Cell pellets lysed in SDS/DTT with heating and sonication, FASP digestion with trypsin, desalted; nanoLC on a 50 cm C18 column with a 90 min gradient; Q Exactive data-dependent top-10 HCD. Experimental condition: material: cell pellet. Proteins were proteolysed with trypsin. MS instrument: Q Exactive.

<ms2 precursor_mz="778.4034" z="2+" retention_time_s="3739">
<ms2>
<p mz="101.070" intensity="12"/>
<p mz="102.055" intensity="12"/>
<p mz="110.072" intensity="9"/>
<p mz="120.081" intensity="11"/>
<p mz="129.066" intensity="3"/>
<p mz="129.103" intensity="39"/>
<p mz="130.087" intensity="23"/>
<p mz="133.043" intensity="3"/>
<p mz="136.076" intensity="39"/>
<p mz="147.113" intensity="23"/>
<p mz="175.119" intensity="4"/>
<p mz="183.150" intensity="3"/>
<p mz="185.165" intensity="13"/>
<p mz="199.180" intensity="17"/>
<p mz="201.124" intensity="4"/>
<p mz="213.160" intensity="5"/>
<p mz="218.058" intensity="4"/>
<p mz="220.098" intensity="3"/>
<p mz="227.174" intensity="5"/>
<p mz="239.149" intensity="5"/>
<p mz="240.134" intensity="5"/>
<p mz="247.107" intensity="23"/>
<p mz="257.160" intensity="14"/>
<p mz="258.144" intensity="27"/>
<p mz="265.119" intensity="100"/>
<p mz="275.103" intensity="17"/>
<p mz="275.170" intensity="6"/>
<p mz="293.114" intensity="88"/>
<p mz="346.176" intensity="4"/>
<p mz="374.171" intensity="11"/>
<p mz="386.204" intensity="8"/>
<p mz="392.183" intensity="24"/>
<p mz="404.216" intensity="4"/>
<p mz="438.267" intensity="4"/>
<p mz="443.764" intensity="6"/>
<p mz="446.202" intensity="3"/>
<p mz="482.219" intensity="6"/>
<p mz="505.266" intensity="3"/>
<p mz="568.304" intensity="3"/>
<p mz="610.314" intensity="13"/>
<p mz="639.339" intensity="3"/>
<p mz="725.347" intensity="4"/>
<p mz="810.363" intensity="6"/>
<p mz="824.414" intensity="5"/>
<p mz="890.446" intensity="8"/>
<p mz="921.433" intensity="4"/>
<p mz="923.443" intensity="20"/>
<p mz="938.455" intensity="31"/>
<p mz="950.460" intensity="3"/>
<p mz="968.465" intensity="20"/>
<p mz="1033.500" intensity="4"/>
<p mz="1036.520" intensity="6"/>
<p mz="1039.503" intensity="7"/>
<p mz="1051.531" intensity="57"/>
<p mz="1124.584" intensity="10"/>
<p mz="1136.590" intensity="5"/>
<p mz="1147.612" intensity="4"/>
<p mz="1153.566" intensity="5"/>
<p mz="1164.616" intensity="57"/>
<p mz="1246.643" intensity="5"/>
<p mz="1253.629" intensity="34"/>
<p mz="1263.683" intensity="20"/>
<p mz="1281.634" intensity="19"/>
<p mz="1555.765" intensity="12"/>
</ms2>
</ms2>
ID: EYVILNVDALEQK with a sodium ion in place of a proton (+21.982 Da); the site is not settled
Confidence in the match: 90%
Observed mass: 1554.792 Da
Peak labels: a2 (265.119) | b2 (293.114) | y10 (1164.616) | y9 (1051.531) | imm(Y) (136.076) | y1-H2O (129.103) | y8 (938.455) | y2-NH3 (258.144) | b3 (392.183) | y1-NH3 (130.087) | y1 (147.113) | b8 (968.465) | y11 (1263.683) | b11 (1281.634) | b2-H2O (275.103) | int IL-CO (199.180) | y2-H2O (257.160) | int VI-CO (185.165) | imm(Q) (101.070) | a1 (102.055) | b3-H2O (374.171) | y3-H2O (386.204) | b9 (1039.503) | y2 (275.170) | y11-NH3 (1246.643) | y7 (824.414) | int VI (213.160) | int IL (227.174) | y10-NH3 (1147.612) | y8-NH3 (921.433) | y6 (725.347) | y3 (404.216) | b4 (505.266) | b8-H2O (950.460)